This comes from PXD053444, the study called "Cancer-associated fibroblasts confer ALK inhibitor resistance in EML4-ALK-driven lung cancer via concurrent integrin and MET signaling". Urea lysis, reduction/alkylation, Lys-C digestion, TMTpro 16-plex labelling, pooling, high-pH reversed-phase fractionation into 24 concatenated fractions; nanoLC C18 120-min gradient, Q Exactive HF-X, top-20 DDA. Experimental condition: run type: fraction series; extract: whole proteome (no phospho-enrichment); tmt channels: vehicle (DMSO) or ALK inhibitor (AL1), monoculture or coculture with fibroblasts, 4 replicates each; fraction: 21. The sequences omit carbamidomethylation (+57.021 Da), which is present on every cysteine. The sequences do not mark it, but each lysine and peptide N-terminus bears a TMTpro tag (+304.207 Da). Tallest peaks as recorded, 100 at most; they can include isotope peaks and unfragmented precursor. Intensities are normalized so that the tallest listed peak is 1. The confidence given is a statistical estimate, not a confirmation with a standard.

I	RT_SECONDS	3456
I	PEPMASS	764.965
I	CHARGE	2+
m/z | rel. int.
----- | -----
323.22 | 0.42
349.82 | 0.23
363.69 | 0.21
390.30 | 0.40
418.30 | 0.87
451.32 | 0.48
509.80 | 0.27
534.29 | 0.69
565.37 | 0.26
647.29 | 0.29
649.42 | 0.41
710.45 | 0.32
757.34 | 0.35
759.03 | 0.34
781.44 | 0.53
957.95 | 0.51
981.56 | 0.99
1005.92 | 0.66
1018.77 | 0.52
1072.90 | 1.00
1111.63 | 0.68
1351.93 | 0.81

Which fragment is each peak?
451.32 -> y1 +K, 649.42 -> y3 +TP, 1111.63 -> y7, 565.37 -> b2 +IF, 781.44 -> b4 +SE, 981.56 -> b6 +VT, 390.30 -> a1

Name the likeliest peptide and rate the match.
IFSEVTPK
Reliability: secure, 99%

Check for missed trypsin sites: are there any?
None were missed.

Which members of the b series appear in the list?
b2, b4 and b6.

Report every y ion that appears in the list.
y1, y3 and y7.